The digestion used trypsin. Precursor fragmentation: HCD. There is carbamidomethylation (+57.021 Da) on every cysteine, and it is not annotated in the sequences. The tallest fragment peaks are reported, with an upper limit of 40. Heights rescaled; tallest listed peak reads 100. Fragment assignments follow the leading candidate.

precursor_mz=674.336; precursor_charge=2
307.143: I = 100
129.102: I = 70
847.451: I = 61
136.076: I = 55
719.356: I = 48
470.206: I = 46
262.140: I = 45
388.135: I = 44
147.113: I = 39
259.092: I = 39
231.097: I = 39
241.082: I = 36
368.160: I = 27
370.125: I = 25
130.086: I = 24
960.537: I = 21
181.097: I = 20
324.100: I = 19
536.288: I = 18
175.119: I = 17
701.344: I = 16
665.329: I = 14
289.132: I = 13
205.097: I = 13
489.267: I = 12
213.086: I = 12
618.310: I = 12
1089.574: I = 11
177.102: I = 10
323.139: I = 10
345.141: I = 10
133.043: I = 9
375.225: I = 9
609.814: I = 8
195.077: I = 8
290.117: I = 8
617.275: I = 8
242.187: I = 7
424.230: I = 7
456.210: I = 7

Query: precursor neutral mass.
1346.657 Da, where the mass equals 2 times (m/z − 1.00728).

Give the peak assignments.
147.113: y1
262.140: y2
375.225: y3
489.267: y4
618.310: y5
719.356: y6
847.451: y7
424.230: y7²⁺
960.537: y8
1089.574: y9
609.814: y10²⁺
259.092: b2
388.135: b3
129.102: y1-H2O
130.086: y1-NH3
701.344: y6-H2O
536.288: y9-H2O²⁺
241.082: b2-H2O
370.125: b3-H2O
231.097: a2
665.329: precursor-H2O²⁺
242.187: IK internal
345.141: TEN internal

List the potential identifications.
EEEIKTENLDK (0.99)